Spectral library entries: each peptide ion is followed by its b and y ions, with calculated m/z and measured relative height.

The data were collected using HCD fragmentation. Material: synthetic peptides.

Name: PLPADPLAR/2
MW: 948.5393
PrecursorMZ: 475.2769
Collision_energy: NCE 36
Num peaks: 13
175.119 9 y1
211.144 10 b2
228.650 1 y4++
246.156 1 y2
359.240 1 y3
370.208 14 y7++
426.751 1 y8++
456.293 100 y4
494.261 2 b5
571.320 14 y5
642.357 16 y6
739.410 40 y7
852.494 1 y8

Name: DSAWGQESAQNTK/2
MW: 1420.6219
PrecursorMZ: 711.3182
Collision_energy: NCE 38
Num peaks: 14
147.113 50 y1
203.066 49 b2
248.160 36 y2
274.103 22 b3
362.203 64 y3
460.183 10 b4
490.262 30 y4
517.204 13 b5
561.299 32 y5
648.331 55 y6
777.374 55 y7
905.432 14 y8
962.454 100 y9
1148.533 14 y10

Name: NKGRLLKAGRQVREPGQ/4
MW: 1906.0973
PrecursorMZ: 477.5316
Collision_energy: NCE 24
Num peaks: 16
147.076 50 y1
243.145 2 b2
301.151 5 y3
341.722 4 b6++
365.568 2 b10+++
405.769 4 b7++
409.230 2 y11+++
456.268 2 b4
536.325 11 b14+++
536.653 9 y14+++
549.294 11 y10++
555.660 100 y15+++
587.683 6 b16+++
598.359 17 y16+++
613.342 8 y11++
669.884 2 y12++